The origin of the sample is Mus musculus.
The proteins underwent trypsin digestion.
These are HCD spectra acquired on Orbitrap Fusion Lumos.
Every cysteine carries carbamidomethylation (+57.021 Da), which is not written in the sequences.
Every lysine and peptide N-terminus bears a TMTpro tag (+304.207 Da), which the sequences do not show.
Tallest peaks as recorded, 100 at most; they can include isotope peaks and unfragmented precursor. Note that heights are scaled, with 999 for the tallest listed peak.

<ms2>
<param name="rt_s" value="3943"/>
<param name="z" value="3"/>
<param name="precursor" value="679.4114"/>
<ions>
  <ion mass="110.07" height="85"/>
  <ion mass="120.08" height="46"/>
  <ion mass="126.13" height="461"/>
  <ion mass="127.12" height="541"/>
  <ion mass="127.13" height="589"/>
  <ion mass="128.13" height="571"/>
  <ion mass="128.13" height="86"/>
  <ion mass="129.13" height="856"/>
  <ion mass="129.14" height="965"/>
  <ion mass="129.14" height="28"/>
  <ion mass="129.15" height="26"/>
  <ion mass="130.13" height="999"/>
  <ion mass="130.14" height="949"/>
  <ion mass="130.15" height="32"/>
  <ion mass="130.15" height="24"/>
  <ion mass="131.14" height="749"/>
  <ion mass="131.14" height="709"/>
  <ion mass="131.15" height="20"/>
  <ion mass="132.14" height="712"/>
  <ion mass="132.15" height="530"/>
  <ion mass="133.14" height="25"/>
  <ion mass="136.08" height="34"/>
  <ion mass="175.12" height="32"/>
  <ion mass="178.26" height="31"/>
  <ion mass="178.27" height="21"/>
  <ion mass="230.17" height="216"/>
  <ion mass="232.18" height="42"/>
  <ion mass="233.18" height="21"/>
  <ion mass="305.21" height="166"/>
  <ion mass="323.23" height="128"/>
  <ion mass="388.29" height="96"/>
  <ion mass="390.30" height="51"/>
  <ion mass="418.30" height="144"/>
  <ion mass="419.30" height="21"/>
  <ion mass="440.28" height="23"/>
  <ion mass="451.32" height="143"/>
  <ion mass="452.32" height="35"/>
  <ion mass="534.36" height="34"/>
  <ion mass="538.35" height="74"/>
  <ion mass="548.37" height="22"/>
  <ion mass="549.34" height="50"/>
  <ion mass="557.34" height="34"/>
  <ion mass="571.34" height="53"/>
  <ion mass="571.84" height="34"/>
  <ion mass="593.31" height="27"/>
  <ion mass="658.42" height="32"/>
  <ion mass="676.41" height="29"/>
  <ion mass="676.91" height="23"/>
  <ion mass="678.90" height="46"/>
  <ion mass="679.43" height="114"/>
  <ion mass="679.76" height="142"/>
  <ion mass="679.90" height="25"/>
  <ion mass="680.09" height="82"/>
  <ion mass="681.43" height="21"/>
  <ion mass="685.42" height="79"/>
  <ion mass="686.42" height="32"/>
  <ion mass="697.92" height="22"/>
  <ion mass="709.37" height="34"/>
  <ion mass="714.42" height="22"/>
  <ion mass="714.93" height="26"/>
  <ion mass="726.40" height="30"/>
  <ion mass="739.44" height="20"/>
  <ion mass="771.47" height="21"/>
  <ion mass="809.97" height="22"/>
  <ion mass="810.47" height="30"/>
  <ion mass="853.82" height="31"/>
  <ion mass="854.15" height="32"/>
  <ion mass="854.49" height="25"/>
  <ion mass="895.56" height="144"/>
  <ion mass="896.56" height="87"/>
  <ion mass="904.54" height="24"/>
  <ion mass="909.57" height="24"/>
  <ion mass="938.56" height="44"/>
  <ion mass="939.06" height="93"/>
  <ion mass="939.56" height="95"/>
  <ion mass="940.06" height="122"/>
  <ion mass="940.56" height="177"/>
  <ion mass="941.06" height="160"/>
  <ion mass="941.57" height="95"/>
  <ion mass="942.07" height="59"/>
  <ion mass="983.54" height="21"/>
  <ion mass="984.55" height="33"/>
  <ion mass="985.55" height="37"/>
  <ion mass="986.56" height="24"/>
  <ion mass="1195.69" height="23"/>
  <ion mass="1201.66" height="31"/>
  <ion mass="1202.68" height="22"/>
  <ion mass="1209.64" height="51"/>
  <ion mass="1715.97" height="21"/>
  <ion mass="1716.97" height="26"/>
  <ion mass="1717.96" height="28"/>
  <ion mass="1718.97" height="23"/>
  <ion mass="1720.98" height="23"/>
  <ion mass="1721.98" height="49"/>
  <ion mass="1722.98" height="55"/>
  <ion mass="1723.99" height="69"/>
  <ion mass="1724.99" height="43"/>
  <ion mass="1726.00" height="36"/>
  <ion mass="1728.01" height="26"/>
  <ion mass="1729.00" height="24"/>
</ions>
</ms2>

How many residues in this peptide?
It has 9 residues.

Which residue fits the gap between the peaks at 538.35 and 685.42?
Taking the difference yields 147.07, in agreement with phenylalanine (F), residue mass 147.07.

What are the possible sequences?
LMCKPIFSK (0.99)

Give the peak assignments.
- imm(F), 120.08
- reporter ion, 126.13
- reporter ion, 127.12
- reporter ion, 127.13
- reporter ion, 128.13
- reporter ion, 128.13
- reporter ion, 129.13
- reporter ion, 129.14
- reporter ion, 129.14
- reporter ion, 129.15
- reporter ion, 130.13
- reporter ion, 130.14
- reporter ion, 130.15
- reporter ion, 130.15
- reporter ion, 131.14
- reporter ion, 131.14
- reporter ion, 131.15
- reporter ion, 132.14
- reporter ion, 132.15
- reporter ion, 133.14
- tag ion, 305.21
- a1, 390.30
- b1, 418.30
- b1 isotope, 419.30
- y1, 451.32
- y1 isotope, 452.32
- y2, 538.35
- b2, 549.34
- b4²⁺, 571.34
- b4²⁺ isotope, 571.84
- b6²⁺, 676.41
- b6²⁺ isotope, 676.91
- y3, 685.42
- y3 isotope, 686.42
- b3, 709.37
- y8²⁺, 809.97
- y8²⁺ isotope, 810.47
- y5, 895.56
- y5 isotope, 896.56